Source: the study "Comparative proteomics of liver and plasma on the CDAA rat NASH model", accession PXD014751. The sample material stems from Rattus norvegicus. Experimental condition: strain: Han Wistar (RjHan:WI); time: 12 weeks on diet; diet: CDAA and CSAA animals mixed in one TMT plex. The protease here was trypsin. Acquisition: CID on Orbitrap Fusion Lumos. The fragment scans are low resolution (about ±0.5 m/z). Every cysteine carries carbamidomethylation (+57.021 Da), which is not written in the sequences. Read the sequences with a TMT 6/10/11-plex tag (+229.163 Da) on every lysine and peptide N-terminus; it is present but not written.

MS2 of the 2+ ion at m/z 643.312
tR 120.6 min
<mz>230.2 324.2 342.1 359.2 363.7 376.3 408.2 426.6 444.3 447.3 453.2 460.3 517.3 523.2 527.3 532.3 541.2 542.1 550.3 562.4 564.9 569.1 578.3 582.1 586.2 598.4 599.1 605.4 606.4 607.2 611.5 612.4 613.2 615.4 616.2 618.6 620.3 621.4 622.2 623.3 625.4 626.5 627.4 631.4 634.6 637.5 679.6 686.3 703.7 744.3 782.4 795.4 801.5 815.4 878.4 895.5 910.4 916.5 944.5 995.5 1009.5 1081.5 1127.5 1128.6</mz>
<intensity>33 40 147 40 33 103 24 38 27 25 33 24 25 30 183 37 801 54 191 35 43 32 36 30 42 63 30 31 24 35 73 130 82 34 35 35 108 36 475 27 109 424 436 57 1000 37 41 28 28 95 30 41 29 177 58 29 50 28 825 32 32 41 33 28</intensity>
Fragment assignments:
ion	m/z
y2	342.1
b2	447.3
b4	631.4
b5	744.3
b6	815.4
b7	944.5
b8	1081.5
b8^2	541.2
y2-H2O	324.2
y3-H2O	453.2
b3-NH3	527.3
a7	916.5
prec-H2O^2	634.6
ID: GCPSLAEHW
Est. probability: 0.98
Mods: only the fixed ones
Chemical formula: C54[13C]4H85N14[15N]O16S
Calculated mass: 1284.6124 Da
Bond coverage: 6 of 8
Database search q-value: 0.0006
Taxon: Rattus norvegicus
Precursor neutral mass: 1284.609 Da